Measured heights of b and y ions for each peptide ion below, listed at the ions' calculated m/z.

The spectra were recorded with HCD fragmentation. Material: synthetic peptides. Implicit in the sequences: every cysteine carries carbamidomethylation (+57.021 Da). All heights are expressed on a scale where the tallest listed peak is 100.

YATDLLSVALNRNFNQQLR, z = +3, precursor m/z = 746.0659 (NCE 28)
175.119 9 y(1)
235.108 36 b(2)
336.155 7 b(3)
451.182 11 b(4)
564.266 9 b(5)
595.313 7 y(9)^2
651.855 9 y(10)^2
658.363 5 y(5)
677.350 7 b(6)
687.373 27 y(11)^2
736.908 30 y(12)^2
780.424 100 y(13)^2
836.966 84 y(14)^2
893.508 32 y(15)^2
951.021 32 y(16)^2
1001.545 98 y(17)^2
1037.064 18 y(18)^2

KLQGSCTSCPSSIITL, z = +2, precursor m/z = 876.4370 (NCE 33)
132.102 11 y(1)
233.150 86 y(2)
242.186 10 b(2)
346.234 11 y(3)
370.245 16 b(3)
427.266 2 b(4)
431.708 6 b(8)^2
511.723 15 b(9)^2
514.298 8 b(5)
560.250 9 b(10)^2
603.766 11 b(11)^2
647.282 7 b(12)^2
674.329 12 b(6)
703.824 3 b(13)^2
730.435 4 y(7)
775.377 17 b(7)
810.890 4 b(15)^2
862.409 29 b(8)
1022.439 100 b(9)
1206.524 7 b(11)
1293.556 16 b(12)
1406.640 16 b(13)
1519.724 3 b(14)

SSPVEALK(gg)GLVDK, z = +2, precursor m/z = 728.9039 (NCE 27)
147.113 3 y(1)
175.071 3 b(2)
262.140 8 y(2)
272.124 2 b(3)
361.208 5 y(3)
371.193 5 b(4)
474.292 2 y(4)
500.235 3 b(5)
531.314 15 y(5)
571.272 4 b(6)
641.872 100 y(11)^2
684.356 3 b(7)
685.388 4 y(12)^2
773.452 11 y(6)
886.536 10 y(7)
926.494 5 b(8)
957.573 15 y(8)
1086.615 22 y(9)
1096.600 2 b(10)
1185.684 6 y(10)
1195.668 3 b(11)
1282.737 6 y(11)
1310.695 1 b(12)

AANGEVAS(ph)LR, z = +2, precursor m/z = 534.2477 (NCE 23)
143.081 34 b(2)
175.119 14 y(1)
257.124 23 b(3)
288.203 15 y(2)
313.157 3 y(5)^2
314.146 18 b(4)
443.188 30 b(5)
455.201 35 y(3)
463.211 70 y(8)^2
498.729 17 y(9)^2
526.238 100 y(4)
542.257 18 b(6)
613.294 6 b(7)
625.307 91 y(5)
754.349 21 y(6)
811.371 68 y(7)
925.414 43 y(8)
996.451 2 y(9)

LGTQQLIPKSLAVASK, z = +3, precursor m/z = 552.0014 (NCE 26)
147.113 2 y(1)
171.113 11 b(2)
234.145 4 y(2)
272.160 5 b(3)
305.182 2 y(3)
400.219 1 b(4)
402.253 2 y(8)^2
404.250 1 y(4)
450.779 44 y(9)^2
475.287 4 y(5)
507.321 12 y(10)^2
528.278 6 b(5)
563.863 6 y(11)^2
588.372 1 y(6)
627.893 20 y(12)^2
641.362 12 b(6)
675.404 10 y(7)
691.922 20 y(13)^2
742.446 37 y(14)^2
754.446 9 b(7)
770.956 100 y(15)^2
803.499 2 y(8)
900.551 26 y(9)
1013.635 4 y(10)
1126.719 2 y(11)

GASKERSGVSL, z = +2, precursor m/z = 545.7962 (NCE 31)
129.066 32 b(2)
132.102 39 y(1)
216.098 17 b(3)
219.134 100 y(2)
436.733 62 b(9)^2
438.251 30 y(8)^2
480.249 48 b(10)^2
481.767 83 y(9)^2
618.357 20 y(6)
747.400 88 y(7)
872.458 82 b(9)
875.495 42 y(8)
959.490 19 b(10)
962.527 53 y(9)

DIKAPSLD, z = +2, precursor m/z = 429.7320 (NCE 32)
134.045 100 y(1)
229.118 17 b(2)
247.129 30 y(2)
263.155 3 b(5)^2
334.161 4 y(3)
357.213 20 b(3)
428.250 86 b(4)
431.214 57 y(4)
502.251 14 y(5)
525.303 26 b(5)
612.335 71 b(6)
630.346 65 y(6)
725.419 4 b(7)

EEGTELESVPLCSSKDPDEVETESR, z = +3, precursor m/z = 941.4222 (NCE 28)
175.119 1 y(1)
259.092 6 b(2)
262.151 6 y(2)
316.114 3 b(3)
417.162 4 b(4)
492.241 4 y(4)
531.241 1 y(9)^2
546.204 3 b(5)
621.284 5 y(5)
659.288 3 b(6)
720.352 5 y(6)
739.834 3 y(13)^2
819.849 11 y(14)^2
849.395 7 y(7)
876.391 3 y(15)^2
924.918 100 y(16)^2
964.422 1 y(8)
974.452 13 y(17)^2
1017.968 22 y(18)^2
1061.475 34 y(9)
1082.489 27 y(19)^2
1139.031 20 y(20)^2
1176.501 12 y(10)
1203.552 7 y(21)^2
1254.076 2 y(22)^2
1282.587 8 y(23)^2
1304.596 4 y(11)
1391.629 4 y(12)
1478.661 4 y(13)
1638.691 2 y(14)
1848.828 5 y(16)

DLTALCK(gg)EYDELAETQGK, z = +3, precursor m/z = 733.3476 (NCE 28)
147.113 13 y(1)
204.134 14 y(2)
229.118 44 b(2)
330.166 27 b(3)
332.193 21 y(3)
373.706 4 y(7)^2
401.203 20 b(4)
433.241 35 y(4)
514.287 10 b(5)
562.283 42 y(5)
633.320 100 y(6)
674.318 6 b(6)
746.404 40 y(7)
762.862 13 y(12)^2
842.878 44 y(13)^2
875.447 25 y(8)
899.420 39 y(14)^2
916.456 4 b(7)
934.938 27 y(15)^2
985.462 43 y(16)^2
990.474 30 y(9)
1045.498 6 b(8)
1153.537 19 y(10)
1282.580 13 y(11)
1323.589 5 b(10)
1524.718 5 y(12)

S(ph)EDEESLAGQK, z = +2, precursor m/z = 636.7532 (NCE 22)
147.113 17 y(1)
275.171 7 y(2)
297.048 12 b(2)
332.193 61 y(3)
403.230 57 y(4)
412.075 10 b(3)
431.219 2 y(8)^2
488.733 11 y(9)^2
516.314 24 y(5)
541.118 11 b(4)
553.254 1 y(10)^2
603.346 100 y(6)
670.160 8 b(5)
732.389 73 y(7)
757.192 1 b(6)
861.431 71 y(8)
870.276 1 b(7)
941.314 2 b(8)
976.458 55 y(9)
1105.501 3 y(10)
1126.394 1 b(10)

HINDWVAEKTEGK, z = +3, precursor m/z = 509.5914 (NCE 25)
147.113 5 y(1)
204.134 35 y(2)
251.150 19 b(2)
281.663 5 y(5)^2
333.653 32 b(5)^2
346.185 5 y(6)^2
381.703 38 y(7)^2
383.188 11 b(6)^2
418.706 3 b(7)^2
431.237 11 y(8)^2
434.225 16 y(4)
480.220 38 b(4)
524.277 27 y(9)^2
562.320 16 y(5)
581.791 3 y(10)^2
597.799 3 b(10)^2
638.812 38 y(11)^2
662.320 32 b(11)^2
666.299 81 b(5)
690.831 5 b(12)^2
691.362 27 y(6)
695.354 30 y(12)^2
762.399 100 y(7)
765.368 27 b(6)
836.405 8 b(7)
861.468 14 y(8)
965.448 8 b(8)

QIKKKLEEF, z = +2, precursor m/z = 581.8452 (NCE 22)
166.086 15 y(1)
242.150 27 b(2)
434.784 11 b(7)^2
461.274 18 y(7)^2
499.306 100 b(8)^2
517.816 12 y(8)^2
537.255 13 y(4)
626.435 14 b(5)
665.350 19 y(5)
793.445 39 y(6)
868.561 16 b(7)
921.540 77 y(7)